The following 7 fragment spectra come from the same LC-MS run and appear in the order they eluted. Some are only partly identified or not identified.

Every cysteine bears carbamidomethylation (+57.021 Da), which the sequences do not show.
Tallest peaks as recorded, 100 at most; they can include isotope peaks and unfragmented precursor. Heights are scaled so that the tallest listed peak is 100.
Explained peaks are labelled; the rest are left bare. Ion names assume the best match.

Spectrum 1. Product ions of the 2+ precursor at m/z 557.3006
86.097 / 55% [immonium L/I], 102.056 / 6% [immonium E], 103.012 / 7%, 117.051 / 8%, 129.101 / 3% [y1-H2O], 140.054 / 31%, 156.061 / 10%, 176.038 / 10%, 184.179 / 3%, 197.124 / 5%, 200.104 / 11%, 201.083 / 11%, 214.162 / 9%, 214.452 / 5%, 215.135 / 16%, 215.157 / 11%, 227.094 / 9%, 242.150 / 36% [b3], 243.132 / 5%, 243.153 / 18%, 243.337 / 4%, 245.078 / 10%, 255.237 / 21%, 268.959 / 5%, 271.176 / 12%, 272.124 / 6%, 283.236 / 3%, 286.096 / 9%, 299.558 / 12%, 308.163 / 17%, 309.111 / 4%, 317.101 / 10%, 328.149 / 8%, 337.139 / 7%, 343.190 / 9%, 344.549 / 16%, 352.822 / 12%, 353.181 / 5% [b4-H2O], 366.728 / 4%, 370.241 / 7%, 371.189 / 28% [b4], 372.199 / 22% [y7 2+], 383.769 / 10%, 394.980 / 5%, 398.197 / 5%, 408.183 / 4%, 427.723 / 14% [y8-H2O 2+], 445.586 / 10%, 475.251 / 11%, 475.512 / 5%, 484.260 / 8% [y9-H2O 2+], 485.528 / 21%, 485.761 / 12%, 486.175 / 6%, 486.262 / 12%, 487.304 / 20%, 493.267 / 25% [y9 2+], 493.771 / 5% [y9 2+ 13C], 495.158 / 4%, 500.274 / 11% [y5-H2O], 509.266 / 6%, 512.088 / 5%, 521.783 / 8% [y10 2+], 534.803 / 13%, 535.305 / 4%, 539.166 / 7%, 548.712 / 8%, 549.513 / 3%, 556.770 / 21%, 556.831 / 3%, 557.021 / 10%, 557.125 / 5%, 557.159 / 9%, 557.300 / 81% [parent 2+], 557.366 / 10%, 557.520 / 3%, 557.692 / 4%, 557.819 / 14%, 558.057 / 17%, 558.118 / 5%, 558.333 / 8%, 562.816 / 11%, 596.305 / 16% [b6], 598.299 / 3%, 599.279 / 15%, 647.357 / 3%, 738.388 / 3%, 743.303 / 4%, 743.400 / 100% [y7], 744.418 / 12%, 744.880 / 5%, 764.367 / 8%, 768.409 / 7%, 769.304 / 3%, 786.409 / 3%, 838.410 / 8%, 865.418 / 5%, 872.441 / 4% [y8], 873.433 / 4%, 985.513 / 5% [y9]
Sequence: AGLEPQATAQK - leaning, 80%; alternatively something else - doubtful, 20%

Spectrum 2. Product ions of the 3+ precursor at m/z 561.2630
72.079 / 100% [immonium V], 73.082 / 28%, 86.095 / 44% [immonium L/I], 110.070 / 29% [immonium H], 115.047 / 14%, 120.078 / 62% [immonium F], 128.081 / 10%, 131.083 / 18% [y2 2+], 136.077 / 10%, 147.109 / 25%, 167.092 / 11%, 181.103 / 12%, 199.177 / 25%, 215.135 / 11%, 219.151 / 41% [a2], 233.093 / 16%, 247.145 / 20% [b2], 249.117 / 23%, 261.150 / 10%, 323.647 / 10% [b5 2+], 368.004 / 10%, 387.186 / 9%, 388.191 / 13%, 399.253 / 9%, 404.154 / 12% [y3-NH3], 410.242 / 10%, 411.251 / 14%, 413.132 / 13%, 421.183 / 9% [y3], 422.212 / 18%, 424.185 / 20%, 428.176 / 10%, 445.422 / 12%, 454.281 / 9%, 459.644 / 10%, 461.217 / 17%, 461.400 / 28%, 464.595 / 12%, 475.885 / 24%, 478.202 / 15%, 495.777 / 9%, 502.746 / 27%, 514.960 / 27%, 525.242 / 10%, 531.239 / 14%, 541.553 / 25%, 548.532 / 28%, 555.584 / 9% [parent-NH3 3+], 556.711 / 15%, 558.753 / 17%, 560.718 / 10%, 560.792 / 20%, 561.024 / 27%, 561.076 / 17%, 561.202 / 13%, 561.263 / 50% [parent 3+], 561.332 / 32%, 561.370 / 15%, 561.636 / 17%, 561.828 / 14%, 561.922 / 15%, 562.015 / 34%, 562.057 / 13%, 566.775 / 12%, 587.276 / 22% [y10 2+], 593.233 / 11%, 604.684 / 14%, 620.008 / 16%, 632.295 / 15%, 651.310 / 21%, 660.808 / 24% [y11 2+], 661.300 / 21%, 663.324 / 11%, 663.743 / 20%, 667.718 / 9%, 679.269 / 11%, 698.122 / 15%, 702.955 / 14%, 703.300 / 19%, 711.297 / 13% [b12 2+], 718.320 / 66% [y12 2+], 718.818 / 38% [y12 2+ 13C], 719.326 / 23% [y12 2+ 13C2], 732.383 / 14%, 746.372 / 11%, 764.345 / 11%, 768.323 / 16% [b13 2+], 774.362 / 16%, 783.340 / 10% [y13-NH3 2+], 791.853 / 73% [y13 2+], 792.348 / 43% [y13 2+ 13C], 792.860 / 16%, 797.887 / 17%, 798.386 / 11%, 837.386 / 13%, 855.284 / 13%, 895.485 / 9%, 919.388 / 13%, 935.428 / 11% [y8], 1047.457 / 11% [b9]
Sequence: VFDFHTGNEITCNK - confident, 99%
Formula: C73H108N20O24S
Share of listed intensity explained: 39%

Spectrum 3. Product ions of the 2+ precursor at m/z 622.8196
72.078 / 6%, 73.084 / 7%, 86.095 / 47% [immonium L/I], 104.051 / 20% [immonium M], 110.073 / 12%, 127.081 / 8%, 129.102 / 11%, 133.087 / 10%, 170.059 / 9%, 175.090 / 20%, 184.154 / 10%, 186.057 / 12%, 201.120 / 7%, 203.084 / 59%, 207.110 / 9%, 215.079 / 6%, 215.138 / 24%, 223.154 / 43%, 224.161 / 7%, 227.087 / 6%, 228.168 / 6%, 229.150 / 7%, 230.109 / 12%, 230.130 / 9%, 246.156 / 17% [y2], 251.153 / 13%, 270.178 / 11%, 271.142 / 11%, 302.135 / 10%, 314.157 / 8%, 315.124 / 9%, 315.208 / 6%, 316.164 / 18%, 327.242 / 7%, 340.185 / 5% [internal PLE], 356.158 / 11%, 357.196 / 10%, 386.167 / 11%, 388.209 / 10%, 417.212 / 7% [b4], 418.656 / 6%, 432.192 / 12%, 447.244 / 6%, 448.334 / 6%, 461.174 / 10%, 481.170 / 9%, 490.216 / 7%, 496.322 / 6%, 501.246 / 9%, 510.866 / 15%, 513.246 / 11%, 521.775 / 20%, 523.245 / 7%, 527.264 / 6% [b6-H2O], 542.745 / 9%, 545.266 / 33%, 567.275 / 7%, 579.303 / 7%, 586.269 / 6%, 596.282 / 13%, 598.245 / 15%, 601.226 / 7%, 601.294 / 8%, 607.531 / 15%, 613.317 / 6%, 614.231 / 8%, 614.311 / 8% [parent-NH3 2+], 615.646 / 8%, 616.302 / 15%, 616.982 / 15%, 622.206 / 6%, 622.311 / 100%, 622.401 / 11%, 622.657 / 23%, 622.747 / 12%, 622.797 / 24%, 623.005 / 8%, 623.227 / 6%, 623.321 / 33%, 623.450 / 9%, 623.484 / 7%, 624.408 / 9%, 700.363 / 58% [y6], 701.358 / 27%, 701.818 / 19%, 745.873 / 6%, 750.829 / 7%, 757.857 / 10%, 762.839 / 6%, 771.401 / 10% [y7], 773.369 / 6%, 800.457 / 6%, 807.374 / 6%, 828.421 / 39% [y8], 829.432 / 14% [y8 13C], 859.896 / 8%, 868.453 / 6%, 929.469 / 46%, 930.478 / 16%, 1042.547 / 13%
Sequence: AM[Oxidation]VVGAPLEDAR - fairly confident, 90%
Formula: C52H89N15O18S
Share of listed intensity explained: 17%

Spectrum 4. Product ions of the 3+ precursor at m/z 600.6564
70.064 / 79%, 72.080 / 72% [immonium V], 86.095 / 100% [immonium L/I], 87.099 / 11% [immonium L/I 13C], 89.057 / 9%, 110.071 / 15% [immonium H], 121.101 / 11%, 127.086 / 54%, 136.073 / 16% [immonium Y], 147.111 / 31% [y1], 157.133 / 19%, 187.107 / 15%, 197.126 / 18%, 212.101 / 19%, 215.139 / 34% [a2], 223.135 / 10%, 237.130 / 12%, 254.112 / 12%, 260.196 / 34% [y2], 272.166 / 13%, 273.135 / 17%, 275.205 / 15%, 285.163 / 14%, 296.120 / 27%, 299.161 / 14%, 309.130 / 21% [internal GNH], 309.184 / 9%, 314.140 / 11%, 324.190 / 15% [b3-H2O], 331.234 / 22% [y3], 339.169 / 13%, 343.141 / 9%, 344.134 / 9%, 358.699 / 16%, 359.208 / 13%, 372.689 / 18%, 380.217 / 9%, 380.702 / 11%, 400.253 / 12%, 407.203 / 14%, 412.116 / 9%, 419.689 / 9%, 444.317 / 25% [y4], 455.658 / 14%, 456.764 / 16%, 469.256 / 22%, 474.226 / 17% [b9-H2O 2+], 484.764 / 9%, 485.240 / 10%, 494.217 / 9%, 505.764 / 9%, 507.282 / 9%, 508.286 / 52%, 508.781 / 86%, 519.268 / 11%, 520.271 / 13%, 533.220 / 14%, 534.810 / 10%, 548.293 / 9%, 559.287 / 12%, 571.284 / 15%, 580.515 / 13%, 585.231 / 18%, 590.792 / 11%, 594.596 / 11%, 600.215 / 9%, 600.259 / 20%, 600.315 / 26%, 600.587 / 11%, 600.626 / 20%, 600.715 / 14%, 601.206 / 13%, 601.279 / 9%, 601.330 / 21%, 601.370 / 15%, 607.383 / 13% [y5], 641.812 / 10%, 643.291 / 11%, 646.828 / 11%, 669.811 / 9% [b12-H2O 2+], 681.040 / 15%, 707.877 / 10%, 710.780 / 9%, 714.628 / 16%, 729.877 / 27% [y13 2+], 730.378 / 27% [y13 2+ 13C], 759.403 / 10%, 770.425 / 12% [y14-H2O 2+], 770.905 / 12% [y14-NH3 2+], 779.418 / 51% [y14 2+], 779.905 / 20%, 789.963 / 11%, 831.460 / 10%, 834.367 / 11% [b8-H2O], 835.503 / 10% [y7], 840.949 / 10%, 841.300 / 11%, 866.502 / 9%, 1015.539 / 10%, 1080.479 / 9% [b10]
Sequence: EIVGNHSDIDIYLALK - confident, 99%
Formula: C81H130N20O26
Share of listed intensity explained: 33%

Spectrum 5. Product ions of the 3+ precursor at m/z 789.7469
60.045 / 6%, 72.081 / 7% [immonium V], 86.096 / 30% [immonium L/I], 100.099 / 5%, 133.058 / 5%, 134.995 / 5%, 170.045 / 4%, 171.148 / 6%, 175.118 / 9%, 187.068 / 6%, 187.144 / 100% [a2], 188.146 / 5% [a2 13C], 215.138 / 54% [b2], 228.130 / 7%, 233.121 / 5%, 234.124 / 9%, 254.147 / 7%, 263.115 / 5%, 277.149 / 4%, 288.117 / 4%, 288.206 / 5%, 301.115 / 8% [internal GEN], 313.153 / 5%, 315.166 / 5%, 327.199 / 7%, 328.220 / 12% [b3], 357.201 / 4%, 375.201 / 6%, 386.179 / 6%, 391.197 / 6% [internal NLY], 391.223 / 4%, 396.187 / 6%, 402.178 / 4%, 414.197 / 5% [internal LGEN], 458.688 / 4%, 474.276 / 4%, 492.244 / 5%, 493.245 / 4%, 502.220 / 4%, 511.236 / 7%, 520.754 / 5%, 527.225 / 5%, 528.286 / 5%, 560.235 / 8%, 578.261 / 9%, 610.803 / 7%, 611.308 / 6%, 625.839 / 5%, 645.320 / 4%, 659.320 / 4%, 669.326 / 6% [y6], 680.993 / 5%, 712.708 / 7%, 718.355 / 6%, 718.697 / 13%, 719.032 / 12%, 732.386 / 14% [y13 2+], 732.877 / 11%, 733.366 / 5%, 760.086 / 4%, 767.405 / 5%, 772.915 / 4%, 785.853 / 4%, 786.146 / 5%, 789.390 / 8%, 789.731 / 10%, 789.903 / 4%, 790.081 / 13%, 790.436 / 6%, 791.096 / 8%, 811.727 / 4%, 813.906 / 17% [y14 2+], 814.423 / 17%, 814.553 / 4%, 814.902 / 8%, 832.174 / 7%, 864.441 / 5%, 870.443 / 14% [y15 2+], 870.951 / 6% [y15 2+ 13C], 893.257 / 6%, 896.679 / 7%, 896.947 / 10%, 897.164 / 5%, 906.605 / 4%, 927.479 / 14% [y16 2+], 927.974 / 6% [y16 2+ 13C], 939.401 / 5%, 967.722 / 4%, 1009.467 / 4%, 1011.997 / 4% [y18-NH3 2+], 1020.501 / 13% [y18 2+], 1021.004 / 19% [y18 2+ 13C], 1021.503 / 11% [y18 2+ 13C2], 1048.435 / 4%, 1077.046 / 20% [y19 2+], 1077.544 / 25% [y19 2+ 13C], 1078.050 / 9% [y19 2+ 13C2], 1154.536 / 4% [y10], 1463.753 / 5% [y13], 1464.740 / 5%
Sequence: TLLGENLYPLVDQLEHENAAK - fairly confident, 90%
Formula: C105H167N27O35
Share of listed intensity explained: 48%

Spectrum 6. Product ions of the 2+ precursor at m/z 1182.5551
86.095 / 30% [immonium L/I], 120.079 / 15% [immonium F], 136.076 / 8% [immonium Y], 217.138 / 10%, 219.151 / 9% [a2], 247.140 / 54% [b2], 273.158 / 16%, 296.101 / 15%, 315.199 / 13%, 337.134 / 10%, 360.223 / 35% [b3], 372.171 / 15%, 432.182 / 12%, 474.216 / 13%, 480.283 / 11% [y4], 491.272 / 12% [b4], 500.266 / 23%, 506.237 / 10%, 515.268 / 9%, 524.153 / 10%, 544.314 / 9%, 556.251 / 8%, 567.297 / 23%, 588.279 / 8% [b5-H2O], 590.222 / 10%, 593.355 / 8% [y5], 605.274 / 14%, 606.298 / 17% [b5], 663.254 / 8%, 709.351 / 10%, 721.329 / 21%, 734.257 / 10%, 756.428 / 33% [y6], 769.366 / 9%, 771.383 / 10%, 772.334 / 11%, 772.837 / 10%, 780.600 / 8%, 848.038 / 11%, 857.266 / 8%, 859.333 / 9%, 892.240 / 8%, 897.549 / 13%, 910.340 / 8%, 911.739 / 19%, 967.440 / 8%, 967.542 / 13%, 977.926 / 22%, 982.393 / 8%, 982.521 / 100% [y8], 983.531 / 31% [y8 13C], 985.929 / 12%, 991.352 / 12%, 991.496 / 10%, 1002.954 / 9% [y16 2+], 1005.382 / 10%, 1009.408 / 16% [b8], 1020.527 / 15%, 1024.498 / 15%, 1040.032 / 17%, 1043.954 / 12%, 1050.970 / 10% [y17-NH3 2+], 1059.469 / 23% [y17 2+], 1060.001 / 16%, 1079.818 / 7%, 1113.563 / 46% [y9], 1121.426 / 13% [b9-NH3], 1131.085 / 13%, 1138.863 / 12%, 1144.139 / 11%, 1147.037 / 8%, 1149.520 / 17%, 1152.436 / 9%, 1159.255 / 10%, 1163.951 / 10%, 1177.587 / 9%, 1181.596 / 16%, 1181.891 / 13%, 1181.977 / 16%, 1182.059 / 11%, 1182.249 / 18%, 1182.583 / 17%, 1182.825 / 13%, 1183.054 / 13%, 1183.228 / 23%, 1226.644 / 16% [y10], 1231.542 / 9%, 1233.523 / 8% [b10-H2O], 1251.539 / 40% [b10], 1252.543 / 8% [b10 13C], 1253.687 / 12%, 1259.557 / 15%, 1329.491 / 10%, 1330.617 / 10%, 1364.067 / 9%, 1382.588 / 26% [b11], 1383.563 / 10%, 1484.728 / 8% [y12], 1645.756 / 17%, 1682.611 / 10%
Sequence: VFIMDNCEELMPEYLSFVK - confident, 99%
Formula: C107H162N22O32S3
Share of listed intensity explained: 39%

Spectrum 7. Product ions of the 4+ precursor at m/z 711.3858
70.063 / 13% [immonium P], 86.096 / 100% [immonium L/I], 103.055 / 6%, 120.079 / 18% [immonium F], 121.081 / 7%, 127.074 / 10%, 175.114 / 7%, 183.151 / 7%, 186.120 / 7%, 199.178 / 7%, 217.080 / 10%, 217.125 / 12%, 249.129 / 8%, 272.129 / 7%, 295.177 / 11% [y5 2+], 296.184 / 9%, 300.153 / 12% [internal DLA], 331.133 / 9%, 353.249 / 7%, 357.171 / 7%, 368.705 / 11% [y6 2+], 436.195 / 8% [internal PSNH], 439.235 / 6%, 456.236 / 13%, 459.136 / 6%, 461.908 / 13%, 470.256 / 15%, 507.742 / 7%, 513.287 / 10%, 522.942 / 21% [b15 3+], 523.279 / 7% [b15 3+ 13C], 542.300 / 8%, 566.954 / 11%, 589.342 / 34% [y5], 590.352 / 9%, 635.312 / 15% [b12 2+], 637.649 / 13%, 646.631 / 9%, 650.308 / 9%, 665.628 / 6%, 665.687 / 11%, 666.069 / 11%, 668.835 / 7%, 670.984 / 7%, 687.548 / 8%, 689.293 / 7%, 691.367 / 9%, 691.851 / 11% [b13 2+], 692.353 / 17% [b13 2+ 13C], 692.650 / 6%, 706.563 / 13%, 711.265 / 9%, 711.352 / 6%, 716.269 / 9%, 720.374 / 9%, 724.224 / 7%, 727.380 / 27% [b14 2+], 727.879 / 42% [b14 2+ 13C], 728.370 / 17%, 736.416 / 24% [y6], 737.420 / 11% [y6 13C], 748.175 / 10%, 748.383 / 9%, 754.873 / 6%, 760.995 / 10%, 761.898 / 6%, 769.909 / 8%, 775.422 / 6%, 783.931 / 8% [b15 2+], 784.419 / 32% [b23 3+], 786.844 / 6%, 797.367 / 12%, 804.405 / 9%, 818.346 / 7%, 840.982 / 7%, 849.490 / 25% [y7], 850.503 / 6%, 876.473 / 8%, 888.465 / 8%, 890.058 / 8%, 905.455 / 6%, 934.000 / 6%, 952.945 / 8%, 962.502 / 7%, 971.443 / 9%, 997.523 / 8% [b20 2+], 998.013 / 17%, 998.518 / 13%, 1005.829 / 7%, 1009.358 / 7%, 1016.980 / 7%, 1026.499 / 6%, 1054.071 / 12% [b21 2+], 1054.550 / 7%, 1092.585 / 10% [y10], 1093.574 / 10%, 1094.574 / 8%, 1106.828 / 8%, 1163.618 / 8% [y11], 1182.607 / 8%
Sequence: GKPSNHTIYGVDLAILAGDALFPLGFR - fairly confident, 90%
Formula: C132H204N34O36
Share of listed intensity explained: 43%

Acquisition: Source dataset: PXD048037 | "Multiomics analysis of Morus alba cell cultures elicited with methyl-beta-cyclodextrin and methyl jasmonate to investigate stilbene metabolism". Sample: Morus alba. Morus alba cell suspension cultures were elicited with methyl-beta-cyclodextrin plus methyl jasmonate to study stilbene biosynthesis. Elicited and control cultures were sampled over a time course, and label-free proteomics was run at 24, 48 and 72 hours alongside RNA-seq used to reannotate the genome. Sample details: material: suspension culture cells; extract: total protein, phenol extraction, tryptic digest. The digest was prepared with trypsin. Measured on 6550 iFunnel Q-TOF LC/MS (CID).